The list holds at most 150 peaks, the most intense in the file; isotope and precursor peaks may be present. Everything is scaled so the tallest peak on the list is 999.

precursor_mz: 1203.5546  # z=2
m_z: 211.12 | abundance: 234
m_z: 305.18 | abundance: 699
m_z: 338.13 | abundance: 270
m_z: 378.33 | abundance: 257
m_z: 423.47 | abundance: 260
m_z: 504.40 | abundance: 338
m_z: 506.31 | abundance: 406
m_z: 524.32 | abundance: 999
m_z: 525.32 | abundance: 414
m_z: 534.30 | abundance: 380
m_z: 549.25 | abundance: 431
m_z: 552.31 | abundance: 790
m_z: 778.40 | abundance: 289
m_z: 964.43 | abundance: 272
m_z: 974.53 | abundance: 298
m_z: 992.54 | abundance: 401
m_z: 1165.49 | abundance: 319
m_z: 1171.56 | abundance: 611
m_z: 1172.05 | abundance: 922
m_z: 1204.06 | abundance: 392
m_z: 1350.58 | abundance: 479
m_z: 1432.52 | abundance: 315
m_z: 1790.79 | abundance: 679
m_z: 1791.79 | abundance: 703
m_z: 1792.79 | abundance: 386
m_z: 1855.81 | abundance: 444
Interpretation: VTITHPETLWGATSM(ox)TDEDASK
Conf.: 60%
Not ruled out: none of these (confidence 40%)
Peaks accounted for: 524.32 a5, 1172.05 precursor-CH4SO^2+i, 552.31 b5, 305.18 y3, 1171.56 precursor-CH4SO^2, 1350.58 y13-CH4SO, 549.25 y5, 525.32 a5+i, 992.54 b9, 534.30 b5-H2O, 974.53 b9-H2O, 778.40 b7

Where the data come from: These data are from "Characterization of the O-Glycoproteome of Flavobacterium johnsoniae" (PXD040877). Taxonomy: Flavobacterium johnsoniae UW101. Sample conditions: strain: UW101; extract: SDS-PAGE gel bands, trypsin digest. The digestion used trypsin. For these measurements the instrument was Orbitrap Fusion Lumos.